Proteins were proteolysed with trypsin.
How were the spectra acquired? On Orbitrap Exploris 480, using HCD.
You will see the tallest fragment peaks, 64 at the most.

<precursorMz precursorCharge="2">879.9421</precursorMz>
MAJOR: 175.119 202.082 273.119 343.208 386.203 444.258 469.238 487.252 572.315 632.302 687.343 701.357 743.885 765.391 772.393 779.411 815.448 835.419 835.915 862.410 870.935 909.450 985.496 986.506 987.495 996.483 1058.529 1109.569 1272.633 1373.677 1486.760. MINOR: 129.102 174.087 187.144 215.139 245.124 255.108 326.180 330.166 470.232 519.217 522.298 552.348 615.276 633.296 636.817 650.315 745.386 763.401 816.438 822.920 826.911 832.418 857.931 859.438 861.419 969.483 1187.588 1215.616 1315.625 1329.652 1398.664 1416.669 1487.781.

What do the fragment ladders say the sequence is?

Precursor neutral mass is 1757.870 Da (m/z 879.9421, charge state 2+).

The y ladder begins at 19.018 (water plus a proton) and is read from the C-terminus:
y1 175.119: +156.101 = R
y3 343.208: +168.089 = a gap that fits A + P (order open)
y4 444.258: +101.050 = T
y5 572.315: +128.057 = Q
y6 701.357: +129.042 = E
y7 772.393: +71.036 = A
y8 909.450: +137.057 = H
y9 996.483: +87.033 = S
y10 1109.569: +113.086 = L/I
y11 1272.633: +163.064 = Y
y12 1373.677: +101.044 = T
y13 1486.760: +113.083 = L/I
Spacing between the final y ion and MH+: 272.12 = residues not identified by this step

From a start of one proton (1.007), the b ions read from the N-terminal end:
b2 202.082: +201.075 = a gap that fits N + S (order open)
b3 273.119: +71.037 = A
b4 386.203: +113.084 = L/I
b5 487.252: +101.049 = T
b6 650.315: +163.063 = Y
b7 763.401: +113.086 = L/I
b9 987.495: +224.094 = a gap that fits H + S (order open)
b10 1058.529: +71.034 = A
b12 1315.625: +257.096 = a gap that fits C(+57.02) + P, or E + Q (order open)
b13 1416.669: +101.044 = T
From the last b ion to the whole peptide (MH+ - H2O): 324.20 = residues not identified by this step

From these steps alone: [gap 201.075]ALTYLSHAEQT[gap 168.089]R. Any L could be I.

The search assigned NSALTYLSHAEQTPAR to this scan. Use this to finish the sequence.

201.075: NS, 201.075 by calculation
168.089: PA, 168.090 by calculation
Its calculated mass is 1757.870 Da, and the precursor gives 1757.870.

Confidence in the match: 0.99
What each peak is: 174.087 [a2], 175.119 [y1], 187.144 [int. LT-28], 202.082 [b2], 215.139 [int. LT], 245.124 [a3], 255.108 [b3-18], 273.119 [b3], 326.180 [y3-17], 343.208 [y3], 386.203 [b4], 444.258 [y4], 469.238 [b5-18], 487.252 [b5], 572.315 [y5], 632.302 [b6-18], 636.817 [y11^2], 650.315 [b6], 687.343 [y12^2], 701.357 [y6], 743.885 [y13^2], 745.386 [b7-18], 763.401 [b7], 772.393 [y7], 779.411 [y14^2], 822.920 [y15^2], 832.418 [b8-18], 870.935 [prec-18^2], 909.450 [y8], 969.483 [b9-18], 987.495 [b9], 996.483 [y9], 1058.529 [b10], 1109.569 [y10], 1272.633 [y11], 1315.625 [b12], 1373.677 [y12], 1398.664 [b13-18], 1416.669 [b13], 1486.760 [y13]